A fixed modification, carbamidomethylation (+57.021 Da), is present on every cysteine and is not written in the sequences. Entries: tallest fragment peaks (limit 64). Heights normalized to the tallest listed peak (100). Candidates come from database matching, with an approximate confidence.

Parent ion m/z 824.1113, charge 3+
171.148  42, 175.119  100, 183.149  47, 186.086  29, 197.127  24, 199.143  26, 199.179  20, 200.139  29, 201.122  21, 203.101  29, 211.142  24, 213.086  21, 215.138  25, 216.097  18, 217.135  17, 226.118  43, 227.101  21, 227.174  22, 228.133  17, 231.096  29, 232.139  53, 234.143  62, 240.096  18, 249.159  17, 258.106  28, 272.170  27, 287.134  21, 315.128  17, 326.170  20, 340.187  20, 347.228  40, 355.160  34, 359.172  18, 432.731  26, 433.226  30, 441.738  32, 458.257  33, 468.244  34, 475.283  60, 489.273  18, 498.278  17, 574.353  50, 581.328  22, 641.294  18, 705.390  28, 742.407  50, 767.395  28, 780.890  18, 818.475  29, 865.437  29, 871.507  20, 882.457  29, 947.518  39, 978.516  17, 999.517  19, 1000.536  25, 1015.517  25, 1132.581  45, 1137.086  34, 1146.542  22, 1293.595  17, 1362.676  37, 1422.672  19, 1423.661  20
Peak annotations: 234.143 y_2; 475.283 y_4; 574.353 y_5; 1132.581 y_10; 347.228 y_3; 947.518 y_8; 1362.676 y_12; 468.244 PIEQ internal; 458.257 y_4-NH3; 441.738 b_8^2; 433.226 b_8-NH3^2; 818.475 y_7; 865.437 b_8-NH3; 882.457 b_8; 705.390 y_6; 432.731 b_8-H2O^2; 581.328 PIEQL internal; 287.134 b_3; 340.187 PIE internal; 489.273 b_9-H2O^2; 216.097 b_2; 359.172 MVQ internal; 978.516 b_9-NH3; 315.128 EGQ internal; 498.278 b_9^2
Sequence: QSAKPIEQLLTEGQELMVQISK
Probability: 99%
Chemical formula: C107H184N28O36S
Mass error: -1.1 ppm
Share of listed intensity explained: 41%
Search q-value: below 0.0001
Protein's organism: Nitrospira moscoviensis
Precursor neutral mass: 2469.312 Da
Residues the ladder does not order: Q1-S2, K4-Q8, T11-E12, G13-Q14, S21-K22

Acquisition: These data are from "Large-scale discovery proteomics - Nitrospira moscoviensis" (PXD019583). Sample: Nitrospira moscoviensis. Conditions of this sample: run type: fraction series; strain: M-1; genome: NZ_CP011801.1; material: cells; medium: NOB mineral salts medium with nitrite; setting: membrane bioreactor, steady state; extract: soluble protein fraction, high pH reversed-phase fractionated; fraction: high pH fraction 6. Cleavage enzyme: trypsin. For these measurements the instrument was Q Exactive.